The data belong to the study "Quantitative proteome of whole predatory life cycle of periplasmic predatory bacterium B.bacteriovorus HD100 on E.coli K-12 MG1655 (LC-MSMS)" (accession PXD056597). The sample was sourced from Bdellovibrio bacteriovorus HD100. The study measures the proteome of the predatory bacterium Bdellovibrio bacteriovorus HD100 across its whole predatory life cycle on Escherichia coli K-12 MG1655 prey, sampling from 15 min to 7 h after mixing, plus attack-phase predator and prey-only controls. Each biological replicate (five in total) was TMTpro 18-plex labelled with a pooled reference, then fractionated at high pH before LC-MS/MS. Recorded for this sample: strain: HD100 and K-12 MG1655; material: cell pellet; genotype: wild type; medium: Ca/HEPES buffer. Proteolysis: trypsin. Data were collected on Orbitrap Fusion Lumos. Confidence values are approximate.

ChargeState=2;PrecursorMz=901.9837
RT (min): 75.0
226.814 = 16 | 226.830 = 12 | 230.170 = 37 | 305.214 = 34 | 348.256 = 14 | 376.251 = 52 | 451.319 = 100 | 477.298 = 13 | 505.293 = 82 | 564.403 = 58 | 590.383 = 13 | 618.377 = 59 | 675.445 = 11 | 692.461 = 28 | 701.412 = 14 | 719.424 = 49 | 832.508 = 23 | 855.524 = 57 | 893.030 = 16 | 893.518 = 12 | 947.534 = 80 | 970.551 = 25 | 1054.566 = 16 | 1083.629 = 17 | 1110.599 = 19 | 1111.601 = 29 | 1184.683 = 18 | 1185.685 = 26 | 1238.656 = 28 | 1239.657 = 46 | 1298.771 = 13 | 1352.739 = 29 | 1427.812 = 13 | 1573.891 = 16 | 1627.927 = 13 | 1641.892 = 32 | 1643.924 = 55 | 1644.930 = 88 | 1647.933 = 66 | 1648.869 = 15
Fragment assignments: y8 = 1054.566 | tag ion = 305.214
Top hit: [+304.2071]-ISEDQIFYLQSR
Assignment confidence: possible, 60%
Close rivals: other (possible, 40%)
Neutral mass: 1801.953 Da
Likely interfering peptide: [+304.2071]-AEITLDYQLK[+304.2071] [z=2] - y1 = 451.319 | b2 = 505.293 | y2 = 564.403 | b3 = 618.377 | y3 = 692.461 | b4 = 719.424 | b5 = 832.508 | y4 = 855.524 | b6 = 947.534 | y5 = 970.551 | b7 = 1110.599 | y7 = 1184.683 | b8 = 1238.656